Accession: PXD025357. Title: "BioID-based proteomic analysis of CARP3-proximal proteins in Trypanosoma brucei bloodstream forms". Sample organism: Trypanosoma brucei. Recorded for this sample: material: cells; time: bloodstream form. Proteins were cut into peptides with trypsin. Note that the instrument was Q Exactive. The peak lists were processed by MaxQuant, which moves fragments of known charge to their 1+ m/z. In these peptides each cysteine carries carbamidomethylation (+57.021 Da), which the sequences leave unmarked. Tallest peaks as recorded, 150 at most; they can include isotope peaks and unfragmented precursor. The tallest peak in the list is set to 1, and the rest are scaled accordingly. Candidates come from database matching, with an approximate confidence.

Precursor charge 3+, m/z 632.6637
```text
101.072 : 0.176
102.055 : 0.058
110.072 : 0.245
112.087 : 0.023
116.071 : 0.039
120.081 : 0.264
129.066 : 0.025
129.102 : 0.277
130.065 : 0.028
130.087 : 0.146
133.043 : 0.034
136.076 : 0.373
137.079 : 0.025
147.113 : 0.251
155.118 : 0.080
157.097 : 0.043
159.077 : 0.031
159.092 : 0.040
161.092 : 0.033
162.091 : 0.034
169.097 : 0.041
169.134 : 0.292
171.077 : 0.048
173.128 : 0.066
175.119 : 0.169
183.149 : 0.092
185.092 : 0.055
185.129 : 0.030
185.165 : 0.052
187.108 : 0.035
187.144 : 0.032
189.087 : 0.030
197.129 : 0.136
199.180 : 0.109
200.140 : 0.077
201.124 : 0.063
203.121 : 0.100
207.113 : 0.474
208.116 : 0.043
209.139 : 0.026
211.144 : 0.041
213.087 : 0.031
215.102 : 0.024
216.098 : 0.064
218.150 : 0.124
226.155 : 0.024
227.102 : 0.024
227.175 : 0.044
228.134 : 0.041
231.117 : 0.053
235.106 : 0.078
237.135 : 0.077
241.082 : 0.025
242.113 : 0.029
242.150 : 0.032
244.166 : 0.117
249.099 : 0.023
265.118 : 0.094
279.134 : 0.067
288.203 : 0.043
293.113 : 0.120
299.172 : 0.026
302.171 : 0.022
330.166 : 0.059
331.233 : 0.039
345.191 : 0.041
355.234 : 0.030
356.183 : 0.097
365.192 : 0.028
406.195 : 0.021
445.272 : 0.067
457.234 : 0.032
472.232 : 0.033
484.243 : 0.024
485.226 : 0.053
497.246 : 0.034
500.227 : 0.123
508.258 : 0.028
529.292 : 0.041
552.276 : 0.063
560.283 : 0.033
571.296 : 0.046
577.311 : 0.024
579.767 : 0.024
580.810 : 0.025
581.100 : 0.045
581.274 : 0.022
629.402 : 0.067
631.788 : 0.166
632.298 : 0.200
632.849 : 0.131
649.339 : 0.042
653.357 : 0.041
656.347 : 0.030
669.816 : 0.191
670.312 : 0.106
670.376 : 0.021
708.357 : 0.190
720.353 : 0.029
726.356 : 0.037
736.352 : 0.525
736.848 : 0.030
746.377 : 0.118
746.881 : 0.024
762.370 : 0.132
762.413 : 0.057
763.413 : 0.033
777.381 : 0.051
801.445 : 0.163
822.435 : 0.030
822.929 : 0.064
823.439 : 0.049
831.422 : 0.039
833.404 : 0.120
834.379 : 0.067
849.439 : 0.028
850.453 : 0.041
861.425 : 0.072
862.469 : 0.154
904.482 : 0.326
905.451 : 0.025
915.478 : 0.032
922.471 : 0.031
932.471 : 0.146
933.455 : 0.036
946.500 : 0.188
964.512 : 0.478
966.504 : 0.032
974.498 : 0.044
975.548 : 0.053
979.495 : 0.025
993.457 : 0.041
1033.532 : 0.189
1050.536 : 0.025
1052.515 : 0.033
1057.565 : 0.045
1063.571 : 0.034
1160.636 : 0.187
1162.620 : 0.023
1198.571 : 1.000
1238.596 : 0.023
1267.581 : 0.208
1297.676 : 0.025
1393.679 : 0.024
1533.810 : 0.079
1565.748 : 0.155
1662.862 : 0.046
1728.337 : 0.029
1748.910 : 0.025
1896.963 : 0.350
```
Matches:
  SFQHVHPVYGDALNIAK	confident
Modifications: none; Molecular formula: C87H130N24O24; Calculated monoisotopic mass: 1894.9690 Da; Mass error: +0.2 ppm; Matched intensity: 52%; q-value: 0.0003; Source protein: Uncharacterized protein (Tb07.27M11.720, Q57WQ8); Location: 1537-1553; Organism: Trypanosoma brucei; Measured neutral mass: 1894.969 Da
Assigned peaks: b6 (736.352), y9 (964.512), a2 (207.113), Imm-Y (136.076), a8 (904.482), internal PV-CO (169.134), y1-H2O (129.102), Imm-F (120.081), y1 (147.113), Imm-H (110.072), b11 (1267.581), b12 2+ (669.816), a6 (708.357), y9-H2O (946.500), y11 (1160.636), Imm-Q (101.072), y8 (801.445), b14 (1565.748), b8 (932.471), y1-NH3 (130.087), internal PV (197.129), y2 (218.150), b4 (500.227), b7 (833.404), b12 2+ iso1 (670.312), y14 (1533.810), b2 (235.106), internal HV (237.135), y2-H2O (200.140), y6 (629.402), y4 (445.272), y15-NH3 2+ (822.929), y2-NH3 (201.124), a2 iso1 (208.116), y12 2+ (649.339), internal LN (228.134), y3 (331.233), b13 2+ (726.356), y10 (1063.571), a4 (472.232), y15-H2O 2+ (822.435), internal AL (185.129), internal QHV (365.192), internal ALN (299.172), internal HV-CO (209.139), Imm-Y iso1 (137.079), y12 (1297.676), y11 2+ (580.810), b5-H2O (581.274)